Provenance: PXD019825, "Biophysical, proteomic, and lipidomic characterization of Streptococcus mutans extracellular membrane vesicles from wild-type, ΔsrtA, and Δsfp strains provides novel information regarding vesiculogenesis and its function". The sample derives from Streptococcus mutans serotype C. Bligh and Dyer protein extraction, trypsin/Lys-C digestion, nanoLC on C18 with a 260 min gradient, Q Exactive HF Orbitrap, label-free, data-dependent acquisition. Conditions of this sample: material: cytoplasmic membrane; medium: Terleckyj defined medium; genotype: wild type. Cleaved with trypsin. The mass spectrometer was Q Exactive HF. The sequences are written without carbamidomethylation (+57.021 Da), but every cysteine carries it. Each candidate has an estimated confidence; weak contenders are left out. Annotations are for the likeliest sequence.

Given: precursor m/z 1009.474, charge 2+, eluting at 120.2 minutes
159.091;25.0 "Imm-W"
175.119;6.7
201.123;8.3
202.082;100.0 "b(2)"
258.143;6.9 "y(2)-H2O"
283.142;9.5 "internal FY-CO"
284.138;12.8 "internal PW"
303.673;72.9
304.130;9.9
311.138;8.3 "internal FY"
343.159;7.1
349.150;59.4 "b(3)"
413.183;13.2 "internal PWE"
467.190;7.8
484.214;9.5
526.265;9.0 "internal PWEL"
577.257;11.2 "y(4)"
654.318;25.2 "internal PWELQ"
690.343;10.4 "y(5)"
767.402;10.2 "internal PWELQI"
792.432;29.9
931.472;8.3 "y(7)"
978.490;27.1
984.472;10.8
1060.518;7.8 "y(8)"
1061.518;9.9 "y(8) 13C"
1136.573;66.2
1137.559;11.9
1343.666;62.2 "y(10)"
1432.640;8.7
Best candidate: SNFYYPWELQIWDEK
Estimated confidence: 0.99
Mods: none; Chemical formula: C98H128N20O27; Share of listed intensity explained: 58%; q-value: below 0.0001; Organism: Streptococcus mutans; Order not shown by the fragments: S1-N2, P6-W7, L9-Q10, W12-K15